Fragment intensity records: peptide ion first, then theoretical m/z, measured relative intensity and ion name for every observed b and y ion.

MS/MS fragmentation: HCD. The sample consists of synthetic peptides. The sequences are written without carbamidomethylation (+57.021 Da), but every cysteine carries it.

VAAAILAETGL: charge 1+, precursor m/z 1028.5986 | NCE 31
171.1128 : 0.050 [b2+]
189.1234 : 0.040 [y2+]
242.1499 : 0.290 [b3+]
290.1711 : 0.110 [y3+]
313.1870 : 0.900 [b4+]
419.2137 : 0.040 [y4+]
426.2711 : 1.000 [b5+]
490.2508 : 0.020 [y5+]
539.3552 : 0.440 [b6+]
603.3348 : 0.070 [y6+]
610.3923 : 0.210 [b7+]
739.4349 : 0.090 [b8+]
840.4825 : 0.040 [b9+]
897.5040 : 0.020 [b10+]

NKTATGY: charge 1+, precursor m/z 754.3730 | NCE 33
182.0812 : 0.160 [y1+]
239.1026 : 0.130 [y2+]
243.1452 : 1.000 [b2+]
340.1503 : 0.350 [y3+]
344.1928 : 0.820 [b3+]
415.2299 : 0.590 [b4+]
512.2351 : 0.140 [y5+]
516.2776 : 0.350 [b5+]
573.2991 : 0.140 [b6+]
640.3301 : 0.190 [y6+]

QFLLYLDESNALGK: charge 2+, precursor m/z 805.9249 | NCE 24
147.1128 : 0.040 [y1+]
204.1343 : 0.280 [y2+]
276.1343 : 0.540 [b2+]
317.2183 : 0.120 [y3+]
388.2554 : 0.060 [y4+]
389.2183 : 0.750 [b3+]
502.3024 : 0.330 [b4+]
589.3304 : 0.120 [y6+]
611.8193 : 0.040 [y11++]
665.3657 : 0.120 [b5+]
668.3614 : 0.020 [y12++]
718.3730 : 0.170 [y7+]
778.4498 : 0.050 [b6+]
833.4000 : 0.640 [y8+]
893.4767 : 0.020 [b7+]
946.4840 : 0.820 [y9+]
1022.5193 : 0.010 [b8+]
1109.5474 : 1.000 [y10+]
1222.6313 : 0.450 [y11+]
1294.6313 : 0.030 [b11+]
1335.7155 : 0.310 [y12+]
1407.7155 : 0.020 [b12+]
1482.7838 : 0.020 [y13+]

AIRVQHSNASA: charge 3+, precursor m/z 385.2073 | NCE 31
177.0870 : 0.120 [y2+]
185.1284 : 0.030 [b2+]
341.2296 : 0.060 [b3+]
353.2114 : 0.300 [b6++]
396.7274 : 0.370 [b7++]
453.7488 : 1.000 [b8++]
489.2674 : 0.540 [b9++]
532.7834 : 0.060 [b10++]
568.3566 : 0.280 [b5+]
705.4155 : 0.150 [b6+]
792.4475 : 0.030 [b7+]
906.4904 : 0.010 [b8+]

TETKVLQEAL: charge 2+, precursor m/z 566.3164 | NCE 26
132.1019 : 0.570 [y1+]
203.1390 : 0.670 [y2+]
231.0975 : 0.850 [b2+]
332.1452 : 0.080 [b3+]
332.1816 : 0.090 [y3+]
400.7292 : 0.150 [b7++]
460.2402 : 0.260 [y4+]
465.2505 : 1.000 [b8++]
500.7691 : 0.400 [b9++]
559.3086 : 0.190 [b5+]
573.3243 : 0.040 [y5+]
672.3926 : 0.380 [y6+]
800.4512 : 0.430 [b7+]
901.5353 : 0.870 [y8+]
929.4938 : 0.810 [b8+]
1000.5309 : 0.520 [b9+]
1030.5779 : 0.040 [y9+]

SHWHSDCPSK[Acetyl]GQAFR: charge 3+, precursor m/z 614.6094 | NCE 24
175.1190 : 0.070 [y1+]
225.0982 : 0.200 [b2+]
374.7086 : 0.060 [y6++]
375.6513 : 0.070 [b6++]
393.2245 : 0.170 [y3+]
455.6667 : 0.370 [b7++]
466.7511 : 0.730 [y8++]
504.1931 : 0.040 [b8++]
521.2831 : 0.120 [y4+]
546.7664 : 0.220 [y9++]
547.7090 : 0.200 [b9++]
578.3045 : 1.000 [y5+]
632.7618 : 0.290 [b10++]
661.2726 : 0.120 [b11++]
748.4100 : 0.270 [y6+]
750.2954 : 0.170 [b6+]
760.8204 : 0.040 [b13++]
809.3650 : 0.370 [y13++]
834.3546 : 0.060 [b14++]
835.4421 : 0.220 [y7+]
910.3260 : 0.360 [b7+]
932.4948 : 0.440 [y8+]
1094.4109 : 0.080 [b9+]